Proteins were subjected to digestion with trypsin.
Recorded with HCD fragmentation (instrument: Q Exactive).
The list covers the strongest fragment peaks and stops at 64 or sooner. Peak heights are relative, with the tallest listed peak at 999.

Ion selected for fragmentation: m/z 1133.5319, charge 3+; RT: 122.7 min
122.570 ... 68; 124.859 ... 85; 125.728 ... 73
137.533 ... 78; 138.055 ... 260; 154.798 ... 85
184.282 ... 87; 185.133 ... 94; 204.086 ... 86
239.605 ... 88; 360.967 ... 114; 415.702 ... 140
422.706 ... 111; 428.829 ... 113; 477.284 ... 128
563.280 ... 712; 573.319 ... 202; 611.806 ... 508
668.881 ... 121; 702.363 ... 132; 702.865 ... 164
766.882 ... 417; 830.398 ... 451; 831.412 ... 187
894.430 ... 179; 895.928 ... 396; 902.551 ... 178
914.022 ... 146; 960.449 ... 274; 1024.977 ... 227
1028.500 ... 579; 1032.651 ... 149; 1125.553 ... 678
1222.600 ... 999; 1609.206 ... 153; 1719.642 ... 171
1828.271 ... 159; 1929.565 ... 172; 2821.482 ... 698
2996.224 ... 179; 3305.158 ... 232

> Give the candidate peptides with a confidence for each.
[+229.1629]-K[+229.1629]WENEEEEEEEEQPPPTPVSGEEGR 0.99

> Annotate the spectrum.
415.702 -> y8^2+, 563.280 -> y11^2+, 573.319 -> b5^2+, 611.806 -> y12^2+, 702.363 -> b7^2+, 702.865 -> b7^2+ 13C, 766.882 -> b8^2+, 830.398 -> y8, 831.412 -> b9^2+, 895.928 -> b10^2+, 902.551 -> b3, 960.449 -> b11^2+, 1024.977 -> b12^2+, 1028.500 -> y10, 1125.553 -> y11, 1222.600 -> y12